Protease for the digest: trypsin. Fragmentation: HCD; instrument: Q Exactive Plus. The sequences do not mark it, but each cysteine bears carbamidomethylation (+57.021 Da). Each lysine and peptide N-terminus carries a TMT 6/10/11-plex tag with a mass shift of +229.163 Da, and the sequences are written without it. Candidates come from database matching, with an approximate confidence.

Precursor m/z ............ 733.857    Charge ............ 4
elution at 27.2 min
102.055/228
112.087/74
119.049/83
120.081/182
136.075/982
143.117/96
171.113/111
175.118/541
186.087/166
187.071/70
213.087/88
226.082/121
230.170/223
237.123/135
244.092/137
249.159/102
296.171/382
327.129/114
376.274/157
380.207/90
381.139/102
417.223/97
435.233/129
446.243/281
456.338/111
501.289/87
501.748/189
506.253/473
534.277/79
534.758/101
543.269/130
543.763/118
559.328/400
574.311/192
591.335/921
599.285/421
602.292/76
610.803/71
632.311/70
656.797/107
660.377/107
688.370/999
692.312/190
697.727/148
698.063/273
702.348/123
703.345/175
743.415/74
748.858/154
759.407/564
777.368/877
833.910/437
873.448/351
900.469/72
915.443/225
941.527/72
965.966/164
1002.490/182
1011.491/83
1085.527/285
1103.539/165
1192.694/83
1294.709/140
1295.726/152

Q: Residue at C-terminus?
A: Arginine (R).

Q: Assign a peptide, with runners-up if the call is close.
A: SELEANETYLGLADADFASDPYRR (confidence 99%)

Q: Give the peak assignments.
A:
- 175.118: y1
- 591.335: y4
- 296.171: y4++
- 1011.491: y8
- 506.253: y8++
- 599.285: y10++
- 656.797: y11++
- 692.312: y12++
- 748.858: y13++
- 777.368: y14++
- 833.910: y15++
- 915.443: y16++
- 965.966: y17++
- 446.243: b2
- 559.328: b3
- 688.370: b4
- 759.407: b5
- 873.448: b6
- 1002.490: b7
- 1103.539: b8
- 574.311: y4-NH3
- 1085.527: b8-H2O
- 660.377: a4
- 143.117: internal LG-CO
- 171.113: internal LG
- 186.087: internal AN
- 187.071: internal AD
- 213.087: internal DP
- 226.082: internal NE-H2O
- 244.092: internal NE
- 417.223: internal PYR
- 102.055: imm. E
- 112.087: imm. R-NH3
- 120.081: imm. F
- 136.075: imm. Y
- 230.170: cleaved tag